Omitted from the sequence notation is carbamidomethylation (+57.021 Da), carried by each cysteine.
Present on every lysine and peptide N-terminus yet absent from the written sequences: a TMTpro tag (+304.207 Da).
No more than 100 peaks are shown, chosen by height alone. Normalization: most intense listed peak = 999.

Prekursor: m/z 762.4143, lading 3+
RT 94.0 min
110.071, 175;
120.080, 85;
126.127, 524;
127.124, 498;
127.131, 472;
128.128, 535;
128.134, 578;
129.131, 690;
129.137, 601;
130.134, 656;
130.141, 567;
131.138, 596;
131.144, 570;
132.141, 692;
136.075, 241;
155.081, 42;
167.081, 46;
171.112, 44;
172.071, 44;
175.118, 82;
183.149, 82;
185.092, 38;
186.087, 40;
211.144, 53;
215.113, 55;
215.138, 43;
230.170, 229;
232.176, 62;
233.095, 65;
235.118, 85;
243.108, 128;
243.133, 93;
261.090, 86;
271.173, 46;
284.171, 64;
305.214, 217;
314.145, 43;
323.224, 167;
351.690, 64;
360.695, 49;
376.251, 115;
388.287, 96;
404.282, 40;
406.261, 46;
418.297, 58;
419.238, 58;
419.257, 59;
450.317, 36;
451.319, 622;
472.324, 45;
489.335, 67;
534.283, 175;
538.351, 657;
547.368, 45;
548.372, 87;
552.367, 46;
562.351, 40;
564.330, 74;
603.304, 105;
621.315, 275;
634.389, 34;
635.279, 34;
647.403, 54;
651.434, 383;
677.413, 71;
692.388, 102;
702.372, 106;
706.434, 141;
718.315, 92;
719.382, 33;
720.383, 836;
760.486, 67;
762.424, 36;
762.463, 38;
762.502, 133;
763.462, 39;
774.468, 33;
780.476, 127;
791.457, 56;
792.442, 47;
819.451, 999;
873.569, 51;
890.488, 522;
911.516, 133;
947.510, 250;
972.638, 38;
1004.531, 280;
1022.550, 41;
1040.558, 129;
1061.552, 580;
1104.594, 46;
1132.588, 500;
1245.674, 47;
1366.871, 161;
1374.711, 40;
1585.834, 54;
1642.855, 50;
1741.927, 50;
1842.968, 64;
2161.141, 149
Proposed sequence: NDSVVAGGGAIEMELSK
Assignment confidence: 99%
Monoisotopic mass: 2284.2230 Da
Error: -0.8 ppm
Intensity explained: 79%
Source protein: T-complex protein 1 subunit eta (Cct7, P80313)
Species: Mus musculus
Observed mass: 2284.221 Da
Fragment matches: tag reporter = 126.127, tag reporter = 127.124, tag reporter = 127.131, tag reporter = 128.128, tag reporter = 128.134, tag reporter = 129.131, tag reporter = 129.137, tag reporter = 130.134, tag reporter = 130.141, tag reporter = 131.138, tag reporter = 131.144, tag reporter = 132.141, int(VA) = 171.112, int(GGG) = 172.071, int(AGG) = 186.087, int(IE-CO) = 215.138, int(EM-CO) = 233.095, int(AGGG) = 243.108, int(IE) = 243.133, int(EM) = 261.090, tag ion = 305.214, b1+ = 419.257, y1+ = 451.319, b2+ = 534.283, y2+ = 538.351, b3-H2O+ = 603.304, b3+ = 621.315, y3+ = 651.434, a4+ = 692.388, b4-H2O+ = 702.372, b4+ = 720.383, y4-H2O+ = 762.463, y4+ = 780.476, a5+ = 791.457, b5+ = 819.451, b6+ = 890.488, y5+ = 911.516, b7+ = 947.510, b8+ = 1004.531, y6-H2O+ = 1022.550, y6+ = 1040.558, b9+ = 1061.552, a10+ = 1104.594, b10+ = 1132.588, b11+ = 1245.674, b12+ = 1374.711

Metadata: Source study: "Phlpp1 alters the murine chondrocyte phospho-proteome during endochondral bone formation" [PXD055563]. The sample originates from Mus musculus. Recorded for this sample: material: chondrocytes; extract: total protein (unenriched); fraction: 10. The protease used was trypsin. For these measurements the instrument was Orbitrap Fusion Lumos.